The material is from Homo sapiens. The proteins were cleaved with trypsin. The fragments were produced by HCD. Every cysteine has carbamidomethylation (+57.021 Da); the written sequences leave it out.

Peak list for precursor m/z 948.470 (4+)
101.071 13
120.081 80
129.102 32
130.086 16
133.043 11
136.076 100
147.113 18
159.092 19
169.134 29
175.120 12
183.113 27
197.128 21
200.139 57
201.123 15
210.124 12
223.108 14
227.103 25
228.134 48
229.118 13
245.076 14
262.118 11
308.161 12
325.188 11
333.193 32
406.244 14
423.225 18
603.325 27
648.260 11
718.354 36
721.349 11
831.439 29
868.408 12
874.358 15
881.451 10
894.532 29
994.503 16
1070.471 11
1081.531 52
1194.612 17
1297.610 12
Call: QVPVPEPDTYNGIFTTLNFQGNYISYLDGNVWK picked at isotope +1
Confidence: 85%
Runners-up: n/a
Modified residues: none | Theoretical neutral mass: 3788.8362 Da | Matched intensity: 86% | Backbone bonds with an ion: 11 of 32 | Protein match: Leucine-rich repeat-containing protein 37B (LRRC37B, Q96QE4) | Species: Homo sapiens | Observed mass: 3789.851 Da (M+1 peak) | Order not shown by the fragments: Q1-V2, V4-G12, I13-Y23, G29-V31
Explained peaks: 147.11 y1, 333.19 y2, 603.33 y5, 718.35 y6, 831.44 y7, 994.50 y8, 1081.53 y9, 1194.61 y10, 228.13 b2, 325.19 b3, 1297.61 b12, 129.10 y1-H2O, 130.09 y1-NH3, 210.12 b2-H2O, 308.16 b3-NH3, 406.24 b4-H2O, 101.07 a1, 200.14 a2, 169.13 int(VP-CO), 183.11 int(IS-H2O), 197.13 int(VP), 201.12 int(IS), 227.10 int(PE), 229.12 int(LD), 262.12 int(NF), 423.23 int(PVPE), 648.26 int(PDTYNG), 120.08 imm. F, 136.08 imm. Y, 159.09 imm. W